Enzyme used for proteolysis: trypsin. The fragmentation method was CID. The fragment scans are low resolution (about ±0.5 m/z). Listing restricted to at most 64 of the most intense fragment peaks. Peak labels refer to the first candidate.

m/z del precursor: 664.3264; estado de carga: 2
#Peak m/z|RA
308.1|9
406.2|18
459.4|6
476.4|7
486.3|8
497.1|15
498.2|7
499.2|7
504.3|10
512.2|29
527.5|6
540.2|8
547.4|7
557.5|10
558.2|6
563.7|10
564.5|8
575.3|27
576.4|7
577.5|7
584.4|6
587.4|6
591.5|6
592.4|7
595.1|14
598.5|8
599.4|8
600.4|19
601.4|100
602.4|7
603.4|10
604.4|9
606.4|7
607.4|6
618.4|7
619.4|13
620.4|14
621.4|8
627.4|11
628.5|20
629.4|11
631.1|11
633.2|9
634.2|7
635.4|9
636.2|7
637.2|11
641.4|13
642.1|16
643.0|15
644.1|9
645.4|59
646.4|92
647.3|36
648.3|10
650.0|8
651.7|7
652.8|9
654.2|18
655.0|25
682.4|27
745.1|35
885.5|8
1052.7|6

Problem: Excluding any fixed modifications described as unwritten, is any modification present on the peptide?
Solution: Yes, record oxidation on M4.

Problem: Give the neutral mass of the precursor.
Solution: Mass (neutral) 1326.638 Da, computed as (m/z − 1.00728) × 2.

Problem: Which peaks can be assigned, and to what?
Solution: y5 = 547.4 | y6 = 646.4 | b3 = 406.2 | b5 = 682.4 | y6 M+1 = 647.3

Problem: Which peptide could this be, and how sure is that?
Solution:
#1 IYEM[Oxidation]EVSALEK [very likely]

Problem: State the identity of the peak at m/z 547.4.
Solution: The peak at m/z 547.4 is assigned to y5, which represents the last 5 residues (SALEK), charge 1+.

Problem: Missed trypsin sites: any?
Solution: Missed cleavages: none.

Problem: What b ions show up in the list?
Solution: b3 and b5.